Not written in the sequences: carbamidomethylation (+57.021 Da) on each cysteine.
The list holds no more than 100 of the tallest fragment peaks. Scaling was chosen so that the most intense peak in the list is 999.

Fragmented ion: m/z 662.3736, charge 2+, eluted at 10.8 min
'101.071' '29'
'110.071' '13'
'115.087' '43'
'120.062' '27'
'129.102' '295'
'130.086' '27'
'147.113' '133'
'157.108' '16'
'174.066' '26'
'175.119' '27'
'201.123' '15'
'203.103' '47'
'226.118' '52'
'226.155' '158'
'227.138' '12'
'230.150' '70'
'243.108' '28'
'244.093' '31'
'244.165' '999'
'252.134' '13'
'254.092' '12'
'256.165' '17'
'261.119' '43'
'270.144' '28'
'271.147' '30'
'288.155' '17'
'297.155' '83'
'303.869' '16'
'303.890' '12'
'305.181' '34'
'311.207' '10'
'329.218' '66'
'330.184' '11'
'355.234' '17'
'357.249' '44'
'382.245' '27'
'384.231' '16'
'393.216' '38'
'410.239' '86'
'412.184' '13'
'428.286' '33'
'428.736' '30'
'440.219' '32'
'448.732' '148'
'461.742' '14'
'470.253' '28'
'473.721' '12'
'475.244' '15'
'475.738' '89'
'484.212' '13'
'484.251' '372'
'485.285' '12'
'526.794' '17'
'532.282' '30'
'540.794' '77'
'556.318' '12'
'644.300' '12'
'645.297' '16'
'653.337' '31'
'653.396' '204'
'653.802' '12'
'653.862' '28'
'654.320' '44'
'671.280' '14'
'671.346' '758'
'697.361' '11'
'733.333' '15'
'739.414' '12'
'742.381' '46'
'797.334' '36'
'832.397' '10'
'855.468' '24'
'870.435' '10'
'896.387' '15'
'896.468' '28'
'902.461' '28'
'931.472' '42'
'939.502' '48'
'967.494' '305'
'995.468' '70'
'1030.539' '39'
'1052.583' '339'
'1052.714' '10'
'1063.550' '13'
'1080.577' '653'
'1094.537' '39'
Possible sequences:
* RKAEADPQAIPK (99%)
PTMs: none; Formula: C57H98N18O18; Monoisotopic mass: 1322.7306 Da; Error: +1.5 ppm; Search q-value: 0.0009; Protein match: Methyl-CpG-binding protein 2 (MECP2, P51608); Organism: Homo sapiens; Precursor neutral mass: 1322.733 Da; Residues whose order the peaks leave open: R1-E4, P7-Q8
Ions assigned:
147.113: y1+
244.165: y2+
357.249: y3+
428.286: y4+
653.396: y6+
485.285: b4+
556.318: b5+
671.346: b6+
448.732: b8++
967.494: b9+
484.251: b9++
1080.577: b10+
540.794: b10++
129.102: y1-H2O+
130.086: y1-NH3+
226.155: y2-H2O+
227.138: y2-NH3+
653.337: b6-H2O+
654.320: b6-NH3+
440.219: b8-NH3++
475.244: b9-H2O++
475.738: b9-NH3++
1063.550: b10-NH3+
532.282: b10-NH3++
939.502: a9+
1052.583: a10+
653.862: parent-NH3++
226.118: internal PQ
297.155: internal PQA
410.239: internal PQAI
412.184: internal ADPQ
101.071: Imm-Q

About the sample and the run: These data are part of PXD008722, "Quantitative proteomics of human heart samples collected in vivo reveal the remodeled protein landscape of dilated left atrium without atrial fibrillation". The sample material stems from Homo sapiens. Deep label-free proteomics of cardiac biopsies taken during mitral valve surgery from patients with mitral valve regurgitation and dilated left atrium but no atrial fibrillation, comparing right atrium, left atrium and left ventricle. These runs cover only right atrial biopsies from three individuals, each pre-fractionated into 12 high-pH fractions. Sample conditions: material: right atrium biopsy; clinical group: mitral valve regurgitation; fraction: 1. The proteins were cleaved with trypsin. The mass spectrometer used was Q Exactive, with HCD as the fragmentation method.